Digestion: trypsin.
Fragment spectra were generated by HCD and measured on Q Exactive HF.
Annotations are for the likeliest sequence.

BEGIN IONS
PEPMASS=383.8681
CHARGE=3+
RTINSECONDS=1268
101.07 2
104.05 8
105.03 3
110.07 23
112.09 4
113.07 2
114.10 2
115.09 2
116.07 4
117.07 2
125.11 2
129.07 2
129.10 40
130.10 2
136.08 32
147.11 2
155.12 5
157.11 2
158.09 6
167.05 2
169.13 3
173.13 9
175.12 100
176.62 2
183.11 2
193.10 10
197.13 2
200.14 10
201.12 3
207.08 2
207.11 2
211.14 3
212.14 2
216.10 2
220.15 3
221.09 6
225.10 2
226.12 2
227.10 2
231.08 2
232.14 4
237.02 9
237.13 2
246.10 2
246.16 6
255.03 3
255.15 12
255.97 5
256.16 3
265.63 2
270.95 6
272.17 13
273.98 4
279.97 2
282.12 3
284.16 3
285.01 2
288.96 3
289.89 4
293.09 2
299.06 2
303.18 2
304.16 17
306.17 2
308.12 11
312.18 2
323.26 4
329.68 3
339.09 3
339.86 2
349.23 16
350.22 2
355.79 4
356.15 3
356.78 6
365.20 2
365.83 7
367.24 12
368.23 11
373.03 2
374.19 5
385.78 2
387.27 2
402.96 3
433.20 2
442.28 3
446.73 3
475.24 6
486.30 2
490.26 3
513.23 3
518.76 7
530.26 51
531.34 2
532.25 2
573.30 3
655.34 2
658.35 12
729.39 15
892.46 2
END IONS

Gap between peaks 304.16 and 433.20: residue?
A gap of 129.04 fits glutamate (E), residue mass 129.04.

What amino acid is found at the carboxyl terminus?
R, that is, arginine.

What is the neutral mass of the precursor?
Computed: 1148.582 Da. Method: (m/z − 1.00728) × 3.

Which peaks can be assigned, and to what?
- 112.09: immonium R-17
- 136.08: immonium Y
- 157.11: y1-18
- 158.09: y1-17
- 173.13: a2
- 175.12: y1
- 183.11: b2-18
- 193.10: int. GY-28
- 200.14: int. AK
- 201.12: b2
- 221.09: int. GY
- 227.10: int. PE
- 265.63: y4^2+
- 304.16: y2
- 308.12: int. SGY
- 329.68: y5^2+
- 356.15: int. PEE
- 365.20: y6^2+
- 433.20: y3
- 446.73: y7^2+
- 475.24: y8^2+
- 513.23: y4-17
- 518.76: y9^2+
- 530.26: y4
- 658.35: y5
- 729.39: y6
- 892.46: y7

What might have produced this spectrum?
1) LSGYAKPEER | confident